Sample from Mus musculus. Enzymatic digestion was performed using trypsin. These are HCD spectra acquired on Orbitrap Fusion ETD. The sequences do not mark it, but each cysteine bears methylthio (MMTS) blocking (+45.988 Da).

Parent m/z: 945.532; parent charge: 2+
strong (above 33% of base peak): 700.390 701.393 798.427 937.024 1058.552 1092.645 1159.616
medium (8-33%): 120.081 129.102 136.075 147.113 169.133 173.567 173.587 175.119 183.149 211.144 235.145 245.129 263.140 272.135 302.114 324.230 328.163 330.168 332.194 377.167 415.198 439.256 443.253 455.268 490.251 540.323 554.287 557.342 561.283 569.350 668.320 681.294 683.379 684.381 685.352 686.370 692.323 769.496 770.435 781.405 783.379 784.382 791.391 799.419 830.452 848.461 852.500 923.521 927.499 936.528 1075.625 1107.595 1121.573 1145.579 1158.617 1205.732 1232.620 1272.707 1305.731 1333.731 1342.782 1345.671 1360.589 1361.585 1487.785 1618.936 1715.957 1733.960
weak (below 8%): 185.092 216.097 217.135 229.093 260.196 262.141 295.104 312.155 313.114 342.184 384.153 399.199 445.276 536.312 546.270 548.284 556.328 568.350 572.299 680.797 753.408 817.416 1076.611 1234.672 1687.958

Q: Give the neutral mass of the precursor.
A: It is 1889.049 Da, since (m/z − 1.00728) × 2 gives that value.

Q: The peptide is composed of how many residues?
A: Number of residues: 16.

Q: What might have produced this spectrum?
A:
1. RDYLHLPPEIVPATLR (confidence 0.99)

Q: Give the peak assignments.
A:
- 1092.645: y(10)
- 937.024: precursor-NH3^2
- 798.427: b(6)
- 175.119: y(1)
- 770.435: a(6)
- 685.352: b(5)
- 936.528: precursor-H2O^2
- 1333.731: b(11)
- 781.405: b(6)-NH3
- 769.496: y(7)
- 272.135: b(2)
- 668.320: b(5)-NH3
- 136.075: imm Y
- 439.256: int. PEIV
- 1205.732: y(11)
- 1618.936: y(14)
- 557.342: y(5)
- 1075.625: y(10)-NH3
- 1121.573: b(9)
- 540.323: y(5)-NH3
- 1305.731: a(11)
- 1342.782: y(12)
- 1715.957: b(15)
- 1733.960: y(15)
- 1687.958: a(15)
- 536.312: int. PPEIV
- 548.284: b(4)
- 1234.672: b(10)

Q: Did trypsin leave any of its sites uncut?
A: Yes, 1; the enzyme did not cut after R1.